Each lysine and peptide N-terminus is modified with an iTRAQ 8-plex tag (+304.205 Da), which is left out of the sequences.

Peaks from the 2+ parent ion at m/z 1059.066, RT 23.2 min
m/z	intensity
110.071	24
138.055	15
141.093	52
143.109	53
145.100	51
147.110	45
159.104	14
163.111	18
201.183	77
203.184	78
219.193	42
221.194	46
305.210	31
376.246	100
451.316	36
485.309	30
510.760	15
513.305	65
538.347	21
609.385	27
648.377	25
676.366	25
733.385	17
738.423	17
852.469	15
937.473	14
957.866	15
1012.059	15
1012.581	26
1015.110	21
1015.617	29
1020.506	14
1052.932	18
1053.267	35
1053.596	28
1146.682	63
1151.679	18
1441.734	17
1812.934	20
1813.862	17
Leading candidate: AHYGGFTVQNEASK - 0.99
Chemical formula: C80[13C]14H145N25[15N]2O28
Bonds covered: 10 of 13
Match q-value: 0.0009
Fragment matches: imm H (110.071), cleaved tag (305.210), b(1) (376.246), y(1) (451.316), a(2) (485.309), b(7)-H2O++ (510.760), b(2) (513.305), y(2) (538.347), y(3) (609.385), a(3) (648.377), b(3) (676.366), b(4) (733.385), y(4) (738.423), y(5) (852.469), b(6) (937.473), b(7)-H2O (1020.506), y(11) (1441.734)

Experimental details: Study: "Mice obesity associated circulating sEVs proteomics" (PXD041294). Recorded for this sample: organism: Mus musculus; strain: C57BL/6; material: circulating small extracellular vesicles from blood; extract: ultracentrifugation-purified small extracellular vesicles, tryptic peptides; diet: control diet and high fat diet samples mixed (iTRAQ). Protease used: trypsin. Analysis was carried out on Q Exactive.